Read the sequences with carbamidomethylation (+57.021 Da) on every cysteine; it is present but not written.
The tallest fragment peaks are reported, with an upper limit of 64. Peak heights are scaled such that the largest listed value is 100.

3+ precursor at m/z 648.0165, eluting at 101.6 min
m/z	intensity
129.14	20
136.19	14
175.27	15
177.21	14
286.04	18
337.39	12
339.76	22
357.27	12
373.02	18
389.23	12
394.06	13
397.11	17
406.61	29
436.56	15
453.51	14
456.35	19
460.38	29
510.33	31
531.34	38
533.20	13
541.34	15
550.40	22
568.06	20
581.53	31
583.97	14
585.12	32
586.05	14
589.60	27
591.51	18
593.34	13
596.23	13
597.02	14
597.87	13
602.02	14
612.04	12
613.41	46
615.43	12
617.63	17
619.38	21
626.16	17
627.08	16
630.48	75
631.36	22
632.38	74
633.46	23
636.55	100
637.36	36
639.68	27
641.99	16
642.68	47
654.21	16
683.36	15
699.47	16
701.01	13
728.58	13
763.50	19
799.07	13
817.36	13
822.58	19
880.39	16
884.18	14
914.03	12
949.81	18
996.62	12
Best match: IAPDIALEGLDAMTATALR
Probability correct: 0.99
Chemical formula: C84H144N22O28S
Monoisotopic mass: 1941.0241 Da
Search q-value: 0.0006
Protein match: Dihydroorotate dehydrogenase (quinone) (pyrD, B7KZJ5)
Location: 212-230
Protein's organism: Methylorubrum extorquens
Residues whose order the peaks leave open: I1-D4, A6-G9, L10-A12, T16-L18
Peak assignments:
129.14	20	none
136.19	14	none
175.27	15	y1
177.21	14	none
286.04	18	none
337.39	12	none
339.76	22	none
357.27	12	none
373.02	18	none
389.23	12	none
394.06	13	none
397.11	17	b4
406.61	29	none
436.56	15	none
453.51	14	none
456.35	19	none
460.38	29	y4
510.33	31	b5
531.34	38	y5
533.20	13	none
541.34	15	none
550.40	22	none
568.06	20	none
581.53	31	b6 or b12-H2O++
583.97	14	none
585.12	32	none
586.05	14	none
589.60	27	none
591.51	18	none
593.34	13	none
596.23	13	none
597.02	14	none
597.87	13	none
602.02	14	none
612.04	12	none
613.41	46	none
615.43	12	y6-NH3
617.63	17	none
619.38	21	none
626.16	17	none
627.08	16	none
630.48	75	none
631.36	22	none
632.38	74	y6
633.46	23	y6 13C
636.55	100	none
637.36	36	none
639.68	27	none
641.99	16	none
642.68	47	none
654.21	16	none
683.36	15	none
699.47	16	none
701.01	13	none
728.58	13	none
763.50	19	y7
799.07	13	none
817.36	13	none
822.58	19	none
880.39	16	b9
884.18	14	none
914.03	12	none
949.81	18	none
996.62	12	none

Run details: This sample is of Methylorubrum extorquens PA1 origin. The sample: strain: PA1; material: bacterial cells; setting: in planta (Arabidopsis thaliana phyllosphere). Protease used: trypsin. The fragmentation method was HCD, and the measurements were made on Orbitrap Fusion. Expect fragment mass errors of up to 0.5 m/z.